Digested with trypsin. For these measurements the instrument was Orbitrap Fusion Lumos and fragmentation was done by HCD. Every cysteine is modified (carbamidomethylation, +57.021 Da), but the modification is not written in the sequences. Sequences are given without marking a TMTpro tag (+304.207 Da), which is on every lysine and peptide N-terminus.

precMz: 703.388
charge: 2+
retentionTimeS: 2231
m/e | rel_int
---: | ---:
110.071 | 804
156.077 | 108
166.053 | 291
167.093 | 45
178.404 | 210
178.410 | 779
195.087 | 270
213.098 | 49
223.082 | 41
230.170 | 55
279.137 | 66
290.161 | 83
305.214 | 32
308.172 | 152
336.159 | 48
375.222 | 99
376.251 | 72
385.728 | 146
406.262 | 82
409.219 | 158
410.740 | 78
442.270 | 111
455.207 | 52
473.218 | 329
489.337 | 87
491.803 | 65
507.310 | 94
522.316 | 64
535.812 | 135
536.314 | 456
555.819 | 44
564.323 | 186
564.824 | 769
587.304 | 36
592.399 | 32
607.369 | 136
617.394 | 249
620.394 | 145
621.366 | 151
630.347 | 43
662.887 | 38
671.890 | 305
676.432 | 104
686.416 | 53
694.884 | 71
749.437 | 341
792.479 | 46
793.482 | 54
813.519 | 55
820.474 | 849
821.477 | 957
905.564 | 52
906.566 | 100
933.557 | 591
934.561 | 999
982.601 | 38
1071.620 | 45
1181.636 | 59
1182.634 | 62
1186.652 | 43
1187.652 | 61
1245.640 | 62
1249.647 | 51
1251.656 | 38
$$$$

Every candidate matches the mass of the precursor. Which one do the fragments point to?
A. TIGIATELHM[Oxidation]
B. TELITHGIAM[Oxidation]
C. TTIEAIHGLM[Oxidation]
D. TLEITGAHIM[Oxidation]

Choice C, TTIEAIHGLM[Oxidation].

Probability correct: 99%
Fragment assignments:
* 110.07 = H immonium
* 166.05 = y1
* 279.14 = y2
* 305.21 = intact tag
* 308.17 = internal IHG
* 336.16 = y3
* 406.26 = b1
* 409.22 = y4-CH4SO
* 455.21 = y4-H2O
* 473.22 = y4
* 507.31 = b2
* 535.81 = b7^2+
* 564.32 = b8^2+
* 592.40 = a3
* 620.39 = b3
* 749.44 = b4
* 792.48 = a5
* 820.47 = b5
* 905.56 = a6
* 933.56 = b6